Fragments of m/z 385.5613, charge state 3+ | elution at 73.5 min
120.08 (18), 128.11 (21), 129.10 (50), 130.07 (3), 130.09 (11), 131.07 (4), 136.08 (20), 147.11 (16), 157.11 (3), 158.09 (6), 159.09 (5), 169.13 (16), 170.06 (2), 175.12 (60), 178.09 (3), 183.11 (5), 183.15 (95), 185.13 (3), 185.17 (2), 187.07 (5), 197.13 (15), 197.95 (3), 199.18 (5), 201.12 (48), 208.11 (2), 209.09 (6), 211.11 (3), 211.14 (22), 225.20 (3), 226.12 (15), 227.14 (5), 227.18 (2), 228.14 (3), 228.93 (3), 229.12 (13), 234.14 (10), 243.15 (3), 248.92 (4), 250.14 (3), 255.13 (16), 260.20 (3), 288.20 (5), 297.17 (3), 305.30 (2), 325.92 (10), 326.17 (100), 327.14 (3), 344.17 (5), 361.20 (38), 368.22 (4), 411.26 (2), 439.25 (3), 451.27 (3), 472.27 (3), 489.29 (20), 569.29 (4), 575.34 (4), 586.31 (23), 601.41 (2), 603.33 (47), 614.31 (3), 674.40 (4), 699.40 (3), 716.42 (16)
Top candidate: [Delta:H(2)C(2)]-ALDLINKWR
Match probability: 90%
Monoisotopic mass: 1153.6608 Da
Error: +1.1 ppm
Intensity explained: 62%
Bonds covered: 7 of 8
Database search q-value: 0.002
Neutral mass: 1153.662 Da
Residues the ladder does not order: A1-L2
Fragment annotation:
  175.12 y1
  361.20 y2
  489.29 y3
  603.33 y4
  716.42 y5
  211.14 b2
  326.17 b3
  439.25 b4
  157.11 y1-H2O
  158.09 y1-NH3
  344.17 y2-NH3
  472.27 y3-NH3
  586.31 y4-NH3
  699.40 y5-NH3
  183.15 a2
  411.26 a4
  199.18 int. LI-CO
  201.12 int. LD-CO
  227.18 int. LI
  228.14 int. IN
  229.12 int. LD
  243.15 int. NK
  159.09 immonium W

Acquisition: The digestion used trypsin. MS instrument: Q Exactive.